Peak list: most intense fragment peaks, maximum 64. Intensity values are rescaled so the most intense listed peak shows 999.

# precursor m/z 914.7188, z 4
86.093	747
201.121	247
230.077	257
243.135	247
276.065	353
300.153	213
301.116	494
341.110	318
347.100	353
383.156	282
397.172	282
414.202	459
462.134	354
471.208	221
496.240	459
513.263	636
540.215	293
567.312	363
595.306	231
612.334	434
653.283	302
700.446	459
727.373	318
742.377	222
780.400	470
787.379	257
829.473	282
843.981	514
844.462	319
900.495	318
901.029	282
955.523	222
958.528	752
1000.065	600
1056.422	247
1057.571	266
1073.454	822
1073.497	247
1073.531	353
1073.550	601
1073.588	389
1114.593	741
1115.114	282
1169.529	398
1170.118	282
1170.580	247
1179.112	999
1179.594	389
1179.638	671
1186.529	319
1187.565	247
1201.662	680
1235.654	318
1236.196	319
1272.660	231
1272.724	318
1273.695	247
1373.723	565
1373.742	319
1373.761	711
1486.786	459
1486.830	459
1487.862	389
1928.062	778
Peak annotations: 700.446 (y6) | 829.473 (y7) | 958.528 (y8) | 1073.550 (y9) | 1201.662 (y10) | 1272.660 (y11) | 1373.723 (y12) | 1486.830 (y13) | 843.981 (y15 2+) | 900.495 (y16 2+) | 1928.062 (y17) | 1000.065 (y18 2+) | 1057.571 (y19 2+) | 1114.593 (y20 2+) | 1179.112 (y21 2+) | 1235.654 (y22 2+) | 513.263 (b5) | 612.334 (b6) | 727.373 (b7) | 1073.454 (b10) | 1186.529 (b11) | 955.523 (y17-H2O 2+) | 1170.118 (y21-H2O 2+) | 1170.580 (y21-NH3 2+) | 383.156 (b4-NH3) | 496.240 (b5-NH3) | 595.306 (b6-NH3) | 780.400 (b8-H2O) | 1056.422 (b10-NH3) | 1169.529 (b11-NH3) | 201.121 (LS internal) | 230.077 (ND internal) | 243.135 (EL internal) | 276.065 (C(cam)D internal) | 300.153 (GEL internal) | 301.116 (NGE internal) | 347.100 (DAC(cam) internal)
Ranked matches:
1. VNGELVDAC(cam)DLIENDAQLSIITAKDEEGLEIIR (near certain)
Modified residues: carbamidomethylation on C9; Precursor error: +4.4 ppm; Bond coverage: 20 of 32; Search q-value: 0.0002; Protein's organism: Escherichia coli; Observed mass: 3654.846 Da

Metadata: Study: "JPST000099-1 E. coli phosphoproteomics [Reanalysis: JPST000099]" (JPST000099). The sample was sourced from Escherichia coli. Sample conditions: extract: phosphopeptide enrichment. Proteins were proteolysed with trypsin. The instrument used was TripleTOF 5600.